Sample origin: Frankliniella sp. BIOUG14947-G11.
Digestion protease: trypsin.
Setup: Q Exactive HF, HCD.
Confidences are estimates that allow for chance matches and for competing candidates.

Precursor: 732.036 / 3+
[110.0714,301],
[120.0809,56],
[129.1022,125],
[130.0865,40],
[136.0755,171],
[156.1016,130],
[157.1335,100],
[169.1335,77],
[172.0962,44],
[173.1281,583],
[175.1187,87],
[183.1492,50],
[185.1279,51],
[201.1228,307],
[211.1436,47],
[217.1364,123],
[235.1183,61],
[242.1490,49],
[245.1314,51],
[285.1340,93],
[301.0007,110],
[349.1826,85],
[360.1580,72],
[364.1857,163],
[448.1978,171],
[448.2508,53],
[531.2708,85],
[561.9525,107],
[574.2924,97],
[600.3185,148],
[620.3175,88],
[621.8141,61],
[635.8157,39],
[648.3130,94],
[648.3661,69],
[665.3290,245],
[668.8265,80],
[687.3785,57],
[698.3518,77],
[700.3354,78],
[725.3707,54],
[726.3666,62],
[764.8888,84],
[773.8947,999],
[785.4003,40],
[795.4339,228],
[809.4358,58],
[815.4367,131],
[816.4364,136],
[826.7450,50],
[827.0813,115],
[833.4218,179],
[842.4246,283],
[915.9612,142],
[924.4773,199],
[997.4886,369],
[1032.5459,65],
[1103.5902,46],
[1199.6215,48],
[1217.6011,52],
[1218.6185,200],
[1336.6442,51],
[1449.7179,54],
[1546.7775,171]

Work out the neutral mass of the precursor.
Applying (m/z − 1.00728) × 3 yields 2193.086 Da.

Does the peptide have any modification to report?
Yep: lactylation on K14.

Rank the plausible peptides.
TVYFHPLSSTHEFK(lac)VSSR [strong, 90%]

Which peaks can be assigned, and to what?
175.1187 → y1
349.1826 → y3
448.2508 → y4
648.3661 → y5
795.4339 → y6
924.4773 → y7
531.2708 → y8^2
1336.6442 → y11
668.8265 → y11^2
1449.7179 → y12
725.3707 → y12^2
1546.7775 → y13
773.8947 → y13^2
842.4246 → y14^2
915.9612 → y15^2
997.4886 → y16^2
665.3290 → y16^3
698.3518 → y17^3
201.1228 → b2
364.1857 → b3
648.3130 → b5
635.8157 → b11^2
700.3354 → b12^2
764.8888 → y13-18^2
833.4218 → y14-18^2
173.1281 → a2
620.3175 → a5
183.1492 → int. PL-28
211.1436 → int. PL
235.1183 → int. HP
285.1340 → int. FH
448.1978 → int. YFH
110.0714 → Imm-H
120.0809 → Imm-F
136.0755 → Imm-Y